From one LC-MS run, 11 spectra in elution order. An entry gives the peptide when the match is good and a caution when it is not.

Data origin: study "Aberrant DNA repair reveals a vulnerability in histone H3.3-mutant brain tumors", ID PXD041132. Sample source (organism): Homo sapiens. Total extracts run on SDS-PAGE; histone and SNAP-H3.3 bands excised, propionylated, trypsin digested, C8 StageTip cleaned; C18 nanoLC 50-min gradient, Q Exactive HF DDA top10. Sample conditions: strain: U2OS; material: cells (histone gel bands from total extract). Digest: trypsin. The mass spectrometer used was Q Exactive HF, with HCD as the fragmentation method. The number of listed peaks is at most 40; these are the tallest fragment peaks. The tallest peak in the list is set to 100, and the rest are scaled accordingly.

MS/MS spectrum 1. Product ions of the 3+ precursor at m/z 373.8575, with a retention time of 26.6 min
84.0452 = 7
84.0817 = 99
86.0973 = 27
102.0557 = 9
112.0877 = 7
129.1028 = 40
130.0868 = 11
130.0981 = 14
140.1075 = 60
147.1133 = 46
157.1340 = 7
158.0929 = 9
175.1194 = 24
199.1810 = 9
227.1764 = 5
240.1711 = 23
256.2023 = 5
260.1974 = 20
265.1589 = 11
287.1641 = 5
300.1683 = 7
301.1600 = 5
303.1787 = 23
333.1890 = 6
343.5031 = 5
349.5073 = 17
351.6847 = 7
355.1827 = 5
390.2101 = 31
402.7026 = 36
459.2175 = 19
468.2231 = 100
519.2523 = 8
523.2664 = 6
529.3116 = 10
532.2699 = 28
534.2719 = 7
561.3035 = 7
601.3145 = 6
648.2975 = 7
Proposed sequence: K[Propionyl]MREESGAR
Assignment confidence: 0.70
Other possibilities: [Propionyl]-KMREESGAR 0.20
Precursor neutral mass: 1118.551 Da
Explained peaks for the first candidate:
- y1+, 175.1194
- y3+, 303.1787
- y4+, 390.2101
- y5+, 519.2523
- y6+, 648.2975
- y7++, 402.7026
- y8++, 468.2231
- b4+, 601.3145
- b4++, 301.1600
- y1-NH3+, 158.0929
- y8-H2O++, 459.2175
- a1+, 157.1340
- imm E-H2O, 84.0452
- imm E, 102.0557
- imm R-NH3, 112.0877

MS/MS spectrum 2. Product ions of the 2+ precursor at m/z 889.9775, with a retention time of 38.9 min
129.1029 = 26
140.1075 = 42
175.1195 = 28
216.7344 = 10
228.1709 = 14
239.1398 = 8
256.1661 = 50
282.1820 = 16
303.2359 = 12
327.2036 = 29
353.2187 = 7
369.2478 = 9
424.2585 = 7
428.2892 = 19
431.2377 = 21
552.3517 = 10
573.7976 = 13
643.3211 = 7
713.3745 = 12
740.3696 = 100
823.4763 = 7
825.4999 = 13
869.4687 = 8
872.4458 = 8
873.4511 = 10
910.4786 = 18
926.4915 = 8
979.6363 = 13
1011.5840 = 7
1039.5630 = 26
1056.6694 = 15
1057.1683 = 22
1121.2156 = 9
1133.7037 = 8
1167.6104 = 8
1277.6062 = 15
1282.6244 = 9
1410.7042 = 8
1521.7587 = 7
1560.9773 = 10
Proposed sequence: AK[Propionyl]IQDKEGIPPDQQR
Assignment confidence: 0.90
Other possibilities: nothing close
Precursor neutral mass: 1777.940 Da
Explained peaks:
- y1+, 175.1195
- y3+, 431.2377
- y5+, 643.3211
- y6+, 740.3696
- y8+, 910.4786
- y10+, 1167.6104
- y11+, 1282.6244
- y12+, 1410.7042
- b2+, 256.1661
- b3+, 369.2478
- b7+, 869.4687
- b8+, 926.4915
- b9+, 1039.5630
- b2-NH3+, 239.1398
- a2+, 228.1709
- a9+, 1011.5840

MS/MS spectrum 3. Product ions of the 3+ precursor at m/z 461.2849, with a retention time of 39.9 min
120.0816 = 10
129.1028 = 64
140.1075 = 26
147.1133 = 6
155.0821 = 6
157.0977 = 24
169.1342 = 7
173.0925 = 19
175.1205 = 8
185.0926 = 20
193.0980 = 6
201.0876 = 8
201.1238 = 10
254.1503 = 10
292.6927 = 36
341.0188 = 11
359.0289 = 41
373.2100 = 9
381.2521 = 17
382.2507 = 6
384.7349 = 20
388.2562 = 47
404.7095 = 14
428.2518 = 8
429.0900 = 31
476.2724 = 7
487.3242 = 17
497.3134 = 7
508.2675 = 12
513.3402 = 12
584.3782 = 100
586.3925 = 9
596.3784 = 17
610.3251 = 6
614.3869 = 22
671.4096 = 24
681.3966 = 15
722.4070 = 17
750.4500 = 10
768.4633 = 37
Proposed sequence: LKATVTPSPVK[Propionyl]GK
Assignment confidence: 0.90
Other possibilities: nothing close
Precursor neutral mass: 1380.833 Da
Explained peaks:
- y1+, 147.1133
- y3+, 388.2562
- y4+, 487.3242
- y5+, 584.3782
- y5++, 292.6927
- y6+, 671.4096
- y7+, 768.4633
- y7++, 384.7349
- b5+, 513.3402
- b6+, 614.3869
- y1-H2O+, 129.1028
- y7-H2O+, 750.4500
- b6-H2O+, 596.3784
- a6+, 586.3925
- int(AT-H2O), 155.0821
- int(PS-CO), 157.0977
- int(AT), 173.0925
- int(PS), 185.0926
- int(TV), 201.1238
- int(ATVT), 373.2100
- int(PVK[Propionyl]), 381.2521

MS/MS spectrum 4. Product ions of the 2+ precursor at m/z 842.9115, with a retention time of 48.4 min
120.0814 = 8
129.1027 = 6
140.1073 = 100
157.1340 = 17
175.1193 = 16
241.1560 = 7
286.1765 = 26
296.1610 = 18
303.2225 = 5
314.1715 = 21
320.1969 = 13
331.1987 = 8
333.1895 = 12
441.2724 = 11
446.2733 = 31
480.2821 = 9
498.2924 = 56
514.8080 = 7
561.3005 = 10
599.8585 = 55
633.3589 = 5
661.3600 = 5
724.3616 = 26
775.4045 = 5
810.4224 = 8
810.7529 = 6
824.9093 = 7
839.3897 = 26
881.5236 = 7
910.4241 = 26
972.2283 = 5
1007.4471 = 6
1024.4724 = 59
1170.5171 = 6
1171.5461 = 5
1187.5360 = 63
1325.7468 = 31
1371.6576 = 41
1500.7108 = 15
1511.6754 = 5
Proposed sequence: K[Propionyl]EK[Propionyl]YNADYDLSAR
Assignment confidence: 0.50
Other possibilities: [Propionyl]-KEK[Propionyl]YNADYDLSAR 0.40
Precursor neutral mass: 1683.808 Da
Explained peaks for the first candidate:
- y1+, 175.1193
- y3+, 333.1895
- y4+, 446.2733
- y5+, 561.3005
- y6+, 724.3616
- y7+, 839.3897
- y8+, 910.4241
- y9+, 1024.4724
- y10+, 1187.5360
- y11+, 1371.6576
- y12+, 1500.7108
- b2+, 314.1715
- b3+, 498.2924
- b4+, 661.3600
- b5+, 775.4045
- y9-NH3+, 1007.4471
- y10-NH3+, 1170.5171
- b2-H2O+, 296.1610
- b3-H2O+, 480.2821
- a1+, 157.1340
- a2+, 286.1765
- a4+, 633.3589

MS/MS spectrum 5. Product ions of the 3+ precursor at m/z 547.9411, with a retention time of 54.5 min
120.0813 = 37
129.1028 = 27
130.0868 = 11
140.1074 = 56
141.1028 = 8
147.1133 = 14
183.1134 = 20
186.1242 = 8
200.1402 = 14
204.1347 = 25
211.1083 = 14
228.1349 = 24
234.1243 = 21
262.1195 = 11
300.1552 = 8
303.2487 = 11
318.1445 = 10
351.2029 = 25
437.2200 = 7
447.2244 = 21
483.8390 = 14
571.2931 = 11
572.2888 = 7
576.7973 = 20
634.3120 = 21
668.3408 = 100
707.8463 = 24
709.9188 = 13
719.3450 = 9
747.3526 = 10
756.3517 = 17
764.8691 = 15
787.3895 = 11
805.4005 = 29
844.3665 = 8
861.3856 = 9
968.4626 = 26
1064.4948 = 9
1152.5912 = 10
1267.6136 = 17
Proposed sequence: INFDK[Propionyl]YHPGYFGK
Assignment confidence: 0.90
Other possibilities: nothing close
Precursor neutral mass: 1640.801 Da
Explained peaks:
- y1+, 147.1133
- y2+, 204.1347
- y3+, 351.2029
- y5+, 571.2931
- y6+, 668.3408
- y7+, 805.4005
- y8+, 968.4626
- y9+, 1152.5912
- y9++, 576.7973
- y10+, 1267.6136
- y10++, 634.3120
- y11++, 707.8463
- y12++, 764.8691
- b2+, 228.1349
- y1-H2O+, 129.1028
- y1-NH3+, 130.0868
- y2-H2O+, 186.1242
- y12-NH3++, 756.3517
- b2-NH3+, 211.1083
- a2+, 200.1402
- int(NF-CO), 234.1243
- int(NF), 262.1195
- int(DK[Propionyl]), 300.1552
- int(PGY), 318.1445
- int(FDK[Propionyl]), 447.2244
- imm F, 120.0813

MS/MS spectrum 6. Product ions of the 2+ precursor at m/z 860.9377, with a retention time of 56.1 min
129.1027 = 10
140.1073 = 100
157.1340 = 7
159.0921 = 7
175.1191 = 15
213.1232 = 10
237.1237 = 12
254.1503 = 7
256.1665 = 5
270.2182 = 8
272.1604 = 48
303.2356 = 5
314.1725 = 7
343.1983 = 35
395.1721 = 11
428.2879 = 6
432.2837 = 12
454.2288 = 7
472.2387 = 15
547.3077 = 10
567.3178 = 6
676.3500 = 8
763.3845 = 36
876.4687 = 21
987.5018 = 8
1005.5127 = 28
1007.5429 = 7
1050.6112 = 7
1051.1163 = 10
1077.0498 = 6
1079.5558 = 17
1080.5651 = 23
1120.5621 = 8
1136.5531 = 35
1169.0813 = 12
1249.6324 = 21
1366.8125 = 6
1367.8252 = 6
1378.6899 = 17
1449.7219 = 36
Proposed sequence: SK[Propionyl]AELMEISEDK[Propionyl]TK
Assignment confidence: 0.90
Other possibilities: nothing close
Precursor neutral mass: 1719.861 Da
Explained peaks:
- y3+, 432.2837
- y4+, 547.3077
- y5+, 676.3500
- y6+, 763.3845
- y7+, 876.4687
- y8+, 1005.5127
- y9+, 1136.5531
- y10+, 1249.6324
- y11+, 1378.6899
- y12+, 1449.7219
- b2+, 272.1604
- b3+, 343.1983
- b4+, 472.2387
- y1-H2O+, 129.1027
- y8-H2O+, 987.5018
- b2-H2O+, 254.1503
- b4-H2O+, 454.2288
- b5-H2O+, 567.3178
- int(K[Propionyl]A), 256.1665
- int(AEL), 314.1725

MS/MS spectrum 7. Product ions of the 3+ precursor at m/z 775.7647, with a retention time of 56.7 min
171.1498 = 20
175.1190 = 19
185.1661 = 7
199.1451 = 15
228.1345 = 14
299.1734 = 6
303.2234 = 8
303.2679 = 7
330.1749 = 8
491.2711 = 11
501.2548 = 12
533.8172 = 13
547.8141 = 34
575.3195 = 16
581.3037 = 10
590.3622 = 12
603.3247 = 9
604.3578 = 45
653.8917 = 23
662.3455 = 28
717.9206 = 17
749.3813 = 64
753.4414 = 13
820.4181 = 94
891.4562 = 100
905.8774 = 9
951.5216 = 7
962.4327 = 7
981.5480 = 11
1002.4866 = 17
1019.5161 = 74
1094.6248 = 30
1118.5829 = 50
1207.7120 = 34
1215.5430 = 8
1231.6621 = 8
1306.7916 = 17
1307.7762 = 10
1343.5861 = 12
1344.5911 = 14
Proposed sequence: KKPAGPSVSELIVQAASSSK[Propionyl]ER
Assignment confidence: 0.40
Other possibilities: nothing close
Precursor neutral mass: 2324.272 Da
Explained peaks:
- y1+, 175.1190
- y4+, 575.3195
- y5+, 662.3455
- y6+, 749.3813
- y7+, 820.4181
- y8+, 891.4562
- y9+, 1019.5161
- y10+, 1118.5829
- y11+, 1231.6621
- b10+, 981.5480
- b10++, 491.2711
- b11+, 1094.6248
- b11++, 547.8141
- b12+, 1207.7120
- b12++, 604.3578
- b13++, 653.8917
- b14++, 717.9206
- b15++, 753.4414
- y9-NH3+, 1002.4866
- y9-H2O++, 501.2548
- int(VQ), 228.1345
- int(VQA), 299.1734

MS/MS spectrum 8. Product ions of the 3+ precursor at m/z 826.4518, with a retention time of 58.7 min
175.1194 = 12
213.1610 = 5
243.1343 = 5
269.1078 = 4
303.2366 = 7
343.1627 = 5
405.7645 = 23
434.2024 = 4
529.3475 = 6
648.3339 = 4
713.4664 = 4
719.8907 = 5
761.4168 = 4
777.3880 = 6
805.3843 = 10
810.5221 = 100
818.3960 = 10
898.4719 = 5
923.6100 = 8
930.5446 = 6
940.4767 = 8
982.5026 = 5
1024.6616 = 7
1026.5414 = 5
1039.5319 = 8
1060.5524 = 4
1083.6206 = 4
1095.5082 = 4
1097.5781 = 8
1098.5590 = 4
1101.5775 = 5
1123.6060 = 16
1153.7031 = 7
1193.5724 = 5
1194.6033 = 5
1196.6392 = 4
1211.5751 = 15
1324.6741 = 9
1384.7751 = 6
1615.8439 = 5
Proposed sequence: LDNVPHTPSSYIETLPK[Propionyl]AVK[Propionyl]R
Assignment confidence: 0.90
Other possibilities: nothing close
Precursor neutral mass: 2476.334 Da
Explained peaks:
- y1+, 175.1194
- y4+, 529.3475
- y5+, 713.4664
- y6+, 810.5221
- y6++, 405.7645
- y7+, 923.6100
- y8+, 1024.6616
- y9+, 1153.7031
- b3+, 343.1627
- b7+, 777.3880
- b11+, 1211.5751
- b12+, 1324.6741
- b11-H2O+, 1193.5724
- int(IE), 243.1343

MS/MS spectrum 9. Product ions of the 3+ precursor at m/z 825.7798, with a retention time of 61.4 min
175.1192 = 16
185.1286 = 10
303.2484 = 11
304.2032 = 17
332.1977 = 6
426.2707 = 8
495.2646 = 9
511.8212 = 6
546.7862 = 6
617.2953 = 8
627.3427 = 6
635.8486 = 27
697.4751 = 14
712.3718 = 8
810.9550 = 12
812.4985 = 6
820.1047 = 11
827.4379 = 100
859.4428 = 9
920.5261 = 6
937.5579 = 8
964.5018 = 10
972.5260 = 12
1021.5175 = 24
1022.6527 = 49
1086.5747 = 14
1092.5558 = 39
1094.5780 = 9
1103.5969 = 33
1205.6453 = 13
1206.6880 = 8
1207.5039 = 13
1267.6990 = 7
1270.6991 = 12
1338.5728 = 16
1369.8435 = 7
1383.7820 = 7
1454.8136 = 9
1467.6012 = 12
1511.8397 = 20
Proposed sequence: RQGLEQFINK[Propionyl]IAGHPLAQNER
Assignment confidence: 0.90
Other possibilities: nothing close
Precursor neutral mass: 2474.318 Da
Explained peaks:
- y1+, 175.1192
- y5+, 617.2953
- y7+, 827.4379
- y8+, 964.5018
- y9+, 1021.5175
- y10+, 1092.5558
- y10++, 546.7862
- y11+, 1205.6453
- b6+, 712.3718
- b7+, 859.4428
- b8+, 972.5260
- b9+, 1086.5747
- b10+, 1270.6991
- b10++, 635.8486
- b11+, 1383.7820
- b12+, 1454.8136
- b13+, 1511.8397
- b10-NH3++, 627.3427
- prec-NH3+++, 820.1047
- int(IA), 185.1286
- int(K[Propionyl]IAG), 426.2707

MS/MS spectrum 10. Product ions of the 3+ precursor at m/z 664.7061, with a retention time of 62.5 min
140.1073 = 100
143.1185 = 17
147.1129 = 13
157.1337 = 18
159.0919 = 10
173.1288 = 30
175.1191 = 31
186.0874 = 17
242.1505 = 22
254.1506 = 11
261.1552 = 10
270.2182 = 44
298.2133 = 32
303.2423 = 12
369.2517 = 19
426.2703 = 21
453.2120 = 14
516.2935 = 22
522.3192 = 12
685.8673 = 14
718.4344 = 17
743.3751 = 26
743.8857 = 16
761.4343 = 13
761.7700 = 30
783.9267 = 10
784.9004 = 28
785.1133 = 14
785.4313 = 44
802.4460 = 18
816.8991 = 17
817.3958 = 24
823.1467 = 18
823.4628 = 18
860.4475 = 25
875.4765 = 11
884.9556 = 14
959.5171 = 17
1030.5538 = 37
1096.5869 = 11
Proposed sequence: IQK[Propionyl]LLQDFFNGKELNK isolated at M+1
Assignment confidence: 0.40
Other possibilities: nothing close
Precursor neutral mass: 1991.096 Da (M+1 peak)
Explained peaks:
- y1+, 147.1129
- y2+, 261.1552
- y7+, 802.4460
- y9+, 1096.5869
- y14++, 875.4765
- b2+, 242.1505
- b3+, 426.2703

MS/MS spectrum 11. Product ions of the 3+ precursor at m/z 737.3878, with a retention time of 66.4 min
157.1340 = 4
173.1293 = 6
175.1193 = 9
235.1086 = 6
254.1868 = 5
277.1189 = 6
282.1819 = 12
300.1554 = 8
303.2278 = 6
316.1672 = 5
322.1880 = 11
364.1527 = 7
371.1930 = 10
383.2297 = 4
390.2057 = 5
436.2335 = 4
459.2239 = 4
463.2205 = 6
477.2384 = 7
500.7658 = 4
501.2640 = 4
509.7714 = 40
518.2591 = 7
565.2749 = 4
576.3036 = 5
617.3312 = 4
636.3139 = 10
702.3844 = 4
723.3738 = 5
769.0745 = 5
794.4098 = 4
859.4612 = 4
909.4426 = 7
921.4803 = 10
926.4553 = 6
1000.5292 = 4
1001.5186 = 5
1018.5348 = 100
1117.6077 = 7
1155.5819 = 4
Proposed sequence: VSFELFADK[Propionyl]VPK[Propionyl]TAENFR
Assignment confidence: 0.90
Other possibilities: nothing close
Precursor neutral mass: 2209.142 Da
Explained peaks:
- y1+, 175.1193
- y2+, 322.1880
- y3+, 436.2335
- y4+, 565.2749
- y5+, 636.3139
- y7+, 921.4803
- y8+, 1018.5348
- y8++, 509.7714
- y9+, 1117.6077
- b4+, 463.2205
- b5+, 576.3036
- b6+, 723.3738
- b7+, 794.4098
- b8+, 909.4426
- y8-H2O+, 1000.5292
- y8-NH3+, 1001.5186
- y8-H2O++, 500.7658
- y8-NH3++, 501.2640
- b3-H2O+, 316.1672
- int(SF), 235.1086
- int(PK[Propionyl]-CO), 254.1868
- int(FE), 277.1189
- int(PK[Propionyl]), 282.1819
- int(DK[Propionyl]), 300.1554
- int(SFE), 364.1527
- int(ADK[Propionyl]), 371.1930
- int(PK[Propionyl]T), 383.2297
- int(FEL), 390.2057
- int(SFEL), 477.2384
- int(FADK[Propionyl]), 518.2591